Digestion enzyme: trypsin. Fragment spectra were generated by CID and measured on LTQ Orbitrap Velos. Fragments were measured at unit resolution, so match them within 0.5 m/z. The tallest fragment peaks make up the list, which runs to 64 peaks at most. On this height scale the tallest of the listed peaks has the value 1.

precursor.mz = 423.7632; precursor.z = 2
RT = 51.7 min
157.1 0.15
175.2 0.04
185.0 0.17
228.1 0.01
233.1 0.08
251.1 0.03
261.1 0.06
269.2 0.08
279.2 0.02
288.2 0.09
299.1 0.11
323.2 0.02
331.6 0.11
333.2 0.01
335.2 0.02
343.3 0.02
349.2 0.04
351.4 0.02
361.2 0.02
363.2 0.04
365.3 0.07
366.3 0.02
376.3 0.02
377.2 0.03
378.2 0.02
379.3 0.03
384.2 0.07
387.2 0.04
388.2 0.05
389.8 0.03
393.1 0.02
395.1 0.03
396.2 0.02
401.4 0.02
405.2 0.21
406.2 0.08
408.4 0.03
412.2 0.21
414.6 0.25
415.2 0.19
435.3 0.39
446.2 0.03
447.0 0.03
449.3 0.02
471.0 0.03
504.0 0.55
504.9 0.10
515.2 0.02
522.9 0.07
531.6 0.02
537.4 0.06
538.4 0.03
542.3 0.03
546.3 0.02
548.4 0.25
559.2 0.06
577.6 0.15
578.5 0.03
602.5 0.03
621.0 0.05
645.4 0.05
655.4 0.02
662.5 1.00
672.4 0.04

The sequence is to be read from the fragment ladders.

For precursor m/z 423.7632 and charge 2+: neutral mass 845.512 Da.

y ions: C-terminus first, starting mass water plus a proton (19.018):
y1 175.2: +156.2 = R
y2 288.2: +113.0 = L/I
y3 435.3: +147.1 = F
y4 548.4: +113.1 = L/I
y5 662.5: +114.1 = N
End of the y ladder to MH+: 184.0 = tentatively A + L/I, or P + S, order unknown

In the b series, reading runs from the N-terminus and begins at a proton (1.007):
b2 185.0: +184.0 = tentatively A + L/I, or P + S, order unknown
b3 299.1: +114.1 = N
b4 412.2: +113.1 = L/I
b5 559.2: +147.0 = F
b6 672.4: +113.2 = L/I
End of the b ladder to MH+ - H2O: 156.1 = R

From these steps alone: {184.0}NLFLR. Mass does not tell L from I, so L stands for either.

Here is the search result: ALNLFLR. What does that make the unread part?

184.0: AL, 184.121 by calculation
The peptide's calculated mass is 845.512 Da.

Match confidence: 99%
Fragment ions:
ion	m/z
a_2 or y_1-H2O	157.1
y_1	175.2
b_2	185.0
y_2	288.2
b_3	299.1
y_5++	331.6
b_4-NH3	395.1
b_4	412.2
precursor-H2O++	414.6
y_3	435.3
b_5-NH3	542.3
y_4	548.4
b_5	559.2
y_5-NH3	645.4
b_6-NH3	655.4
y_5	662.5
b_6	672.4